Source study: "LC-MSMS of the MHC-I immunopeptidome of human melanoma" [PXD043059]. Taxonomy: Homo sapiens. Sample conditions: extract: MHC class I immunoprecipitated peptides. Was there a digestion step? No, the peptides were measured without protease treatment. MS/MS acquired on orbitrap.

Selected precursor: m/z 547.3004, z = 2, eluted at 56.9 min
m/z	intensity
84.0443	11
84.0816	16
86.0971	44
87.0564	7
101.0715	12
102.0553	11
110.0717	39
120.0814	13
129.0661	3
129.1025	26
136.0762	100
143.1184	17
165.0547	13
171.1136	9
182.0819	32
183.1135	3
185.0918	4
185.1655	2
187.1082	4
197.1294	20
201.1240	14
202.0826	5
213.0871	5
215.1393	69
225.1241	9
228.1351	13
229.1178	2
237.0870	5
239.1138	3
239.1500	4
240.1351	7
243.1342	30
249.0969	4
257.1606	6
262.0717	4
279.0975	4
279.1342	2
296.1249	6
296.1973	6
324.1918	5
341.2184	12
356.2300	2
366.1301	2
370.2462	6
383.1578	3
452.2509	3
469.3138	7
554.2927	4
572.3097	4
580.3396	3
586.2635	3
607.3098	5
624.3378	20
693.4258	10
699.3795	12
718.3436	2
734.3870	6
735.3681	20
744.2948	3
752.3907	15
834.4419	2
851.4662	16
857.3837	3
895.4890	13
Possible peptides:
  ELVQKLSNY, high, 99%
Matched intensity: 70%
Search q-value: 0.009
Protein match: Transport and Golgi organization protein 1 homolog (MIA3, Q5JRA6)
Protein positions: 1229-1237
Organism: Homo sapiens
Observed mass: 1092.586 Da
Order taken from the database: E1-L2, K5-L6
What each peak is: 136.0762 = imm. Y, 215.1393 = a2, 86.0971 = imm. L/I, 182.0819 = y1, 243.1342 = b2, 624.3378 = y5, 735.3681 = y6-NH3, 851.4662 = y7, 84.0816 = imm. K-NH3, 752.3907 = y6, 201.1240 = int LS, 228.1351 = int VQ, 895.4890 = b8-NH3, 341.2184 = int LVQ, 101.0715 = imm. Q, 84.0443 = imm. E-H2O, 102.0553 = a1, 693.4258 = b6-H2O, 225.1241 = b2-H2O, 87.0564 = imm. N, 469.3138 = int LVQK, 296.1249 = y2, 734.3870 = y6-H2O, 370.2462 = int QKL, 257.1606 = int QK, 324.1918 = b3-H2O, 202.0826 = int SN, 607.3098 = y5-NH3, 279.0975 = y2-NH3, 183.1135 = int LS-H2O, 452.2509 = b4-H2O, 383.1578 = y3, 834.4419 = y7-NH3, 366.1301 = y3-NH3, 356.2300 = int VQK